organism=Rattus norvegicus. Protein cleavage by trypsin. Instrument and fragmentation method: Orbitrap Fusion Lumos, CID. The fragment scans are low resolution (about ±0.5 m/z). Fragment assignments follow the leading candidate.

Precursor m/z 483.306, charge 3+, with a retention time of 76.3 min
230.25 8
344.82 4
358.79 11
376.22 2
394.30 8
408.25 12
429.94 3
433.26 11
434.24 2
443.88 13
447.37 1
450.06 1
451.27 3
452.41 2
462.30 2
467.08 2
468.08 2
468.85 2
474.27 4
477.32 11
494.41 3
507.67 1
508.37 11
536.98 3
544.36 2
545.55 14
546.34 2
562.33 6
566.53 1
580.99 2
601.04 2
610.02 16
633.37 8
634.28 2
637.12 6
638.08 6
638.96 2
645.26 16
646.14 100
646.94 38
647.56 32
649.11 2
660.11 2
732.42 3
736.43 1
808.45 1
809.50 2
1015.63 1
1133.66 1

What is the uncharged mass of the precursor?
In daltons, 1446.896, from (m/z − 1.00728) × 3.

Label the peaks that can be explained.
433.26 (y2+ +GK[+229.1629]), 562.33 (y3+ +E), 633.37 (y4+ +A), 732.42 (y5+ +V), 545.55 (y6++ +K[+229.1629]), 358.79 (b2++ +[+229.1629]-EK[+229.1629]), 408.25 (b3++ +V), 443.88 (b4++ +A), 1015.63 (b5+ +E), 508.37 (b5++), 477.32 (precursor-H2O+++), 434.24 (y2+ 13C), 634.28 (y4+ 13C)

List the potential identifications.
1. [+229.1629]-EK[+229.1629]VAEGK[+229.1629] | 99%

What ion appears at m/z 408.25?
Ion: b3++. m/z: 408.25. Corresponds to the first 3 residues (EKV), charge 2+.

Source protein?
Aldo-keto reductase family 1 member D1 (Akr1d1, P31210), residues 69 to 75.